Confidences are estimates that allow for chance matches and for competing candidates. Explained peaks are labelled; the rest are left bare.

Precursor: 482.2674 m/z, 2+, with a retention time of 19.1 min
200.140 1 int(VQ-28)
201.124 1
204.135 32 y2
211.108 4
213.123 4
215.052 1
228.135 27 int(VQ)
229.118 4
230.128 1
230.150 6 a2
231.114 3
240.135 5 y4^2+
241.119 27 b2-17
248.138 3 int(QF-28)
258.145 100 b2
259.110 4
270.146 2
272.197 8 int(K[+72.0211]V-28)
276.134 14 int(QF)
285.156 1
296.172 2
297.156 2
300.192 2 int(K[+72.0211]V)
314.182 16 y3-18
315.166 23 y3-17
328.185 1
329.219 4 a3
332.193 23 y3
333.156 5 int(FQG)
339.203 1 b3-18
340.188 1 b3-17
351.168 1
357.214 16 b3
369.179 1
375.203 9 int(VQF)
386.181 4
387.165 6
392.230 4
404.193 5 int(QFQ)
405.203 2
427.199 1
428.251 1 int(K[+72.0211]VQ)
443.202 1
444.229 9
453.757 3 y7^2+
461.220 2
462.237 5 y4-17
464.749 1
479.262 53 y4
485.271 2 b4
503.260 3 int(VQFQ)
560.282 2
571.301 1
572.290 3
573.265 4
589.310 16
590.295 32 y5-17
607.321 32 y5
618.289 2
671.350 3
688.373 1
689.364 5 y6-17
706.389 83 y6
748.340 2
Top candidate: GK[+72.0211]VQFQGK
Certainty: likely
Competing matches: none close

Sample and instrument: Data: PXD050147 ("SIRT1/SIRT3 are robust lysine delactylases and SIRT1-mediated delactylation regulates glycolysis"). Sampled organism(s): Homo sapiens. Experimental condition: strain: HepG2; material: cells; health: hepatoblastoma; genotype: SIRT1 knockout; extract: lysine lactylation peptide enrichment (pan anti-Kla). Proteolysis: trypsin. Recorded with HCD fragmentation (instrument: Q Exactive HF).